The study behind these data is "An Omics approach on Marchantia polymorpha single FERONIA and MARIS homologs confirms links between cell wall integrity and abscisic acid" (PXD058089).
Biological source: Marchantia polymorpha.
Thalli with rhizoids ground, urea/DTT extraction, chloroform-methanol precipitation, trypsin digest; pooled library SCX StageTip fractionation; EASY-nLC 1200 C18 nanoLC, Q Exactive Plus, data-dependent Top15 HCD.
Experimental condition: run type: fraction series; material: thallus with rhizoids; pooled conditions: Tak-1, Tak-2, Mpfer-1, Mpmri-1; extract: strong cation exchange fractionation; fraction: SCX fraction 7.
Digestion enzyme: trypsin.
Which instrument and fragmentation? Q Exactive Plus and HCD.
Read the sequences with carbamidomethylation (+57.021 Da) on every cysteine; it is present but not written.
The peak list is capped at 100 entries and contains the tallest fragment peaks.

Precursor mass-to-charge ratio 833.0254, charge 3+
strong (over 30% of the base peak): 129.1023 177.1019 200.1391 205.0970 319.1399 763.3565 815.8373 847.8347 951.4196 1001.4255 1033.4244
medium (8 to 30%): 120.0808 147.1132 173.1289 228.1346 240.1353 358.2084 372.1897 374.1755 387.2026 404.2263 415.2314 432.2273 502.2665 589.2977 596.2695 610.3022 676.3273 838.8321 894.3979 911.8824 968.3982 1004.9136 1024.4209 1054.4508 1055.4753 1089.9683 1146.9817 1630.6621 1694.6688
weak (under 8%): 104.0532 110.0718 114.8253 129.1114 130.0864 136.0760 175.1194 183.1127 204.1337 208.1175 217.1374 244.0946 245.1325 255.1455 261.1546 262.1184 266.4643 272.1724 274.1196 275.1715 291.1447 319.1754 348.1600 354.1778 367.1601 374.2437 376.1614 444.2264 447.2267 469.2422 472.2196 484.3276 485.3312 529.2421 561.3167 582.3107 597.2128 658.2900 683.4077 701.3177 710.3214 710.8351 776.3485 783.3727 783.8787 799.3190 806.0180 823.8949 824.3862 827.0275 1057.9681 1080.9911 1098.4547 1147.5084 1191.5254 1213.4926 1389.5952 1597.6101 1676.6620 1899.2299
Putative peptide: GFNIGGEKPPGDDDM(+15.99)GMSSSSGPGGK (confidence 99%)
Molecular formula: C101H157N29O41S2 | Mass error: +0.4 ppm | Matched intensity: 77% | Organism: Marchantia polymorpha | Precursor neutral mass: 2496.054 Da
Interpreted peaks: 147.1132: y_1; 204.1337: y_2; 261.1546: y_3; 358.2084: y_4; 415.2314: y_5; 208.1175: y_5++; 502.2665: y_6; 589.2977: y_7; 676.3273: y_8; 763.3565: y_9; 894.3979: y_10; 951.4196: y_11; 1098.4547: y_12; 1213.4926: y_13; 1597.6101: y_17; 799.3190: y_17++; 1694.6688: y_18; 847.8347: y_18++; 911.8824: y_19++; 1004.9136: y_21++; 1033.4244: y_22++; 1089.9683: y_23++; 1146.9817: y_24++; 205.0970: b_2; 319.1399: b_3; 432.2273: b_4; 129.1023: y_1-H2O; 130.0864: y_1-NH3; 1630.6621: y_18-CH4SO; 1676.6620: y_18-H2O; 815.8373: y_18-CH4SO++; 838.8321: y_18-H2O++; 1001.4255: y_22-CH4SO++; 1024.4209: y_22-H2O++; 1057.9681: y_23-CH4SO++; 472.2196: b_5-NH3; 529.2421: b_6-NH3; 658.2900: b_7-NH3; 177.1019: a_2; 291.1447: a_3; 404.2263: a_4; 827.0275: precursor-H2O+++; 200.1391: internal NI-CO; 228.1346: internal NI; 244.0946: internal GGE; 262.1184: internal FN; 367.1601: internal PPGD; 372.1897: internal GGEK; 597.2128: internal PPGDDD; 104.0532: imm(M); 120.0808: imm(F)